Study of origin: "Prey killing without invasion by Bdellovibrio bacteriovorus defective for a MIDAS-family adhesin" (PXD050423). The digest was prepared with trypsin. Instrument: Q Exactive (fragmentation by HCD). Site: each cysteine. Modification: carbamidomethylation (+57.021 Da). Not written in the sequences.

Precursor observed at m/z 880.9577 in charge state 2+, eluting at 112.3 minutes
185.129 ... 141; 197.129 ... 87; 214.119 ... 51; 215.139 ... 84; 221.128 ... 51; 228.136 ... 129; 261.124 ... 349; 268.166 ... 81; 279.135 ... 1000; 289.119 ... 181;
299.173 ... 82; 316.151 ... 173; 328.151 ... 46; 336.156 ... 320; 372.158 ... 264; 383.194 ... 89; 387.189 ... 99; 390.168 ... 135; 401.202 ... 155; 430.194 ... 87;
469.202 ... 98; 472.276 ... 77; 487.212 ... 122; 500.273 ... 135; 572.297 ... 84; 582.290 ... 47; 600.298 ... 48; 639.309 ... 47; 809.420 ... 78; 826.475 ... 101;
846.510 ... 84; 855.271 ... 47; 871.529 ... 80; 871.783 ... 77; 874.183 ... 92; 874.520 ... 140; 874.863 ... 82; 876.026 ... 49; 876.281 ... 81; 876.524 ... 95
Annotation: 279.135: y2, 261.124: y2-H2O, 336.156: y3, 316.151: int(TDV), 401.202: b4, 185.129: b2, 500.273: b5, 228.136: int(GIG), 826.475: b8, 383.194: b4-H2O, 268.166: b3-H2O, 472.276: a5
Leading candidate: AITDVVNIGIGGSDLGPY - 90%
Modified residues: none | Calculated mass: 1759.8992 Da | Intensity explained: 52% | Bonds covered: 6 of 17 | Observed mass: 1759.901 Da | Order not fixed by the main ion series: A1-I2, T3-D4, V6-I8, G9-L15, P17-Y18